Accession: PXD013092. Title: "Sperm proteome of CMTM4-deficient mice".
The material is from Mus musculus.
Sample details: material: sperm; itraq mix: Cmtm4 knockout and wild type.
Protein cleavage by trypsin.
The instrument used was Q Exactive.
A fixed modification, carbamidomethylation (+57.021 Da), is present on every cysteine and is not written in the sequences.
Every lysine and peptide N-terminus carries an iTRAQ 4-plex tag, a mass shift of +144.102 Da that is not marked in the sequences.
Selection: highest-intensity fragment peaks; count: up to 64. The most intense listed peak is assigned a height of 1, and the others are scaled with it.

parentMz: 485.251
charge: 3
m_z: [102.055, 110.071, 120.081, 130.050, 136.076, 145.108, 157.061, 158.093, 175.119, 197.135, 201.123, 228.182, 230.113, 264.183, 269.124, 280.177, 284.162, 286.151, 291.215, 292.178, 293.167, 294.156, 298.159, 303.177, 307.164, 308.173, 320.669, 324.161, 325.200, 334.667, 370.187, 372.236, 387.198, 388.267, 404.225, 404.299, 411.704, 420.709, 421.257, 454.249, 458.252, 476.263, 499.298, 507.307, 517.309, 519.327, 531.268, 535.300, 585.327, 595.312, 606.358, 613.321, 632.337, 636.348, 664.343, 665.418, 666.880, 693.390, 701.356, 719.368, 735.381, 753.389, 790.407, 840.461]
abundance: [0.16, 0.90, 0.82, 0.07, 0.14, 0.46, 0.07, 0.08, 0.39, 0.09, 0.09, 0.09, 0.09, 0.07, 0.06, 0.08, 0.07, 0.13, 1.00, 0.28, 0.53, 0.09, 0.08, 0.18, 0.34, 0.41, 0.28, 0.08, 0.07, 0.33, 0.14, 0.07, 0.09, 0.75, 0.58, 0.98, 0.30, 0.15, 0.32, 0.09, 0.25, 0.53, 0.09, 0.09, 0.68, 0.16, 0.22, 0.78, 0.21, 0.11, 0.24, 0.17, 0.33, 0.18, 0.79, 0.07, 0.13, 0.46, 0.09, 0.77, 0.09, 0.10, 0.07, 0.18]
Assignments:
175.119	y1 +R
303.177	y2 +Q
404.225	y3 +T
517.309	y4 +L
632.337	y5 +D
719.368	y6 +S
790.407	y7 +A
308.173	b1 +Y
421.257	b2 +I
535.300	b3 +N
664.343	b4 +E
735.381	b5 +A
158.093	y1-NH3
286.151	y2-NH3
387.198	y3-NH3
499.298	y4-H2O
701.356	y6-H2O
280.177	a1
507.307	a3
636.348	a4
102.055	imm(E)
136.076	imm(Y)
145.108	intact tag
Putative peptide: YINEASDLTQR, 0.99
Modifications: only the fixed ones
Theoretical neutral mass: 1452.7331 Da
Bonds covered: 10 of 10
Protein match: Cilia- and flagella-associated protein 58 (Cfap58, B2RW38)
Location: 445-455
Neutral mass: 1452.731 Da